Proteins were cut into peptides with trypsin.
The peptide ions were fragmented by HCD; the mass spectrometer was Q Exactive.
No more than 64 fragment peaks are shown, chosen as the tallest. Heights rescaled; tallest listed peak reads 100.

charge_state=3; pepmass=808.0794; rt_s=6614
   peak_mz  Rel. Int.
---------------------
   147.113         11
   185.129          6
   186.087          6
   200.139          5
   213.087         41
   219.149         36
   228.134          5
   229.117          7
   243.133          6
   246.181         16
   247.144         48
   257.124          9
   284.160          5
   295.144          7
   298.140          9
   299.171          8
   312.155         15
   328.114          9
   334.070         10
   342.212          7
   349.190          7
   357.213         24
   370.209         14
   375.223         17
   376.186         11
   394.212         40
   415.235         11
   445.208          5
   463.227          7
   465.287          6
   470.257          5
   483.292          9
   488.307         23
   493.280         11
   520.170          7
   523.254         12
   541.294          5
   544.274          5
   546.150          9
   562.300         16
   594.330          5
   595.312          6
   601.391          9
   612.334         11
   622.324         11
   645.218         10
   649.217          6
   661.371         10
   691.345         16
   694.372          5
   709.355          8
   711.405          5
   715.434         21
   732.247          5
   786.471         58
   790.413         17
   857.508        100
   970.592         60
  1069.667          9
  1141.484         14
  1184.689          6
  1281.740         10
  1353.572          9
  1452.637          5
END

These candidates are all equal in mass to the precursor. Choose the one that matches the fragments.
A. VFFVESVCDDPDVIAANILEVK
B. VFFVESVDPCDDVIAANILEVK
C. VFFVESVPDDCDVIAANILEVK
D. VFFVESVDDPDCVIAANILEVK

Select A (VFFVESVCDDPDVIAANILEVK). Looking at matched b and y ions, we get 20 for A, 18 for B, 18 for C and 17 for D.

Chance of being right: 99%
Matched peaks:
y1	147.113
y2	246.181
y3	375.223
y4	488.307
y5	601.391
y6	715.434
y7	786.471
y8	857.508
y9	970.592
y10	1069.667
y11	1184.689
y12	1281.740
b2	247.144
b3	394.212
b4	493.280
b5	622.324
b6	709.355
b10	1141.484
b12	1353.572
b13	1452.637
y3-H2O	357.213
b6-H2O	691.345
b7-H2O	790.413
a2	219.149
a4	465.287
a5	594.330
int. IA	185.129
int. AN	186.087
int. NI-CO	200.139
int. DP	213.087
int. NI	228.134
int. VE	229.117
int. LE	243.133
int. AAN	257.124
int. FF	295.144
int. ANI	299.171
int. PDV	312.155
int. DDP	328.114
int. CDD	334.070
int. IAAN	370.209
int. FVE	376.186
int. NILE	470.257
int. FFVE	523.254